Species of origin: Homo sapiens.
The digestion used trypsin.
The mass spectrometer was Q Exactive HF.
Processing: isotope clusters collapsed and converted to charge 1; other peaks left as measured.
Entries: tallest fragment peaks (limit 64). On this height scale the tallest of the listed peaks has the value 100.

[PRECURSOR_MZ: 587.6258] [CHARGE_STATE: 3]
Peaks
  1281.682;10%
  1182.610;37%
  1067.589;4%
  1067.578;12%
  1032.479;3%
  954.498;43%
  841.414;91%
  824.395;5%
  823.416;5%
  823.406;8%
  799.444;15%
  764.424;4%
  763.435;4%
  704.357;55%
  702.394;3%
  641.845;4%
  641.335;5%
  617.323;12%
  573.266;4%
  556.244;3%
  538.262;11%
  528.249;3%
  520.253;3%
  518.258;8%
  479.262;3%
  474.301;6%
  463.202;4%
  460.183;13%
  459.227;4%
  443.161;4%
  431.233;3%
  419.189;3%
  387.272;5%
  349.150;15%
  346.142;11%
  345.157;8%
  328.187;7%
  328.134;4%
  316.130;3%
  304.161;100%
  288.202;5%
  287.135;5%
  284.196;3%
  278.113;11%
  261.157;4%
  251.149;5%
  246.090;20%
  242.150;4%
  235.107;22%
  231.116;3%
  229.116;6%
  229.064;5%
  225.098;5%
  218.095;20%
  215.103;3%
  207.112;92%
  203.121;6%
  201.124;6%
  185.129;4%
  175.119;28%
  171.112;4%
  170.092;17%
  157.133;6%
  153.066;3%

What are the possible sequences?
AYNMVDIIHSVVDER, secure

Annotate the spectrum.
y(1)+ 175.119 | int. DI-CO 201.124 | int. MV-CO 203.121 | a(2)+ 207.112 | int. VD 215.103 | int. NM-CO 218.095 | int. HS 225.098 | int. DI 229.116 | int. MV 231.116 | b(2)+ 235.107 | int. NM 246.090 | int. IH 251.149 | int. YN 278.113 | y(2)-NH3+ 287.135 | y(2)+ 304.161 | int. VDI 328.187 | int. NMV 345.157 | int. MVD 346.142 | b(3)+ 349.150 | y(3)+ 419.189 | int. MVDI 459.227 | int. NMVD 460.183 | int. DIIH 479.262 | y(4)+ 518.258 | b(9)-H2O++ 520.253 | y(5)+ 617.323 | y(6)+ 704.357 | y(7)-H2O+ 823.406 | y(7)-NH3+ 824.395 | y(7)+ 841.414 | y(8)+ 954.498 | y(9)+ 1067.589 | y(10)+ 1182.610 | y(11)+ 1281.682

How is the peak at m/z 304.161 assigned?
The signal at m/z 304.161 is annotated y(2)+: the last 2 residues (ER), charge 1+.

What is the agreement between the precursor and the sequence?
Calculated m/z 587.6260 implies an error of -0.4 ppm.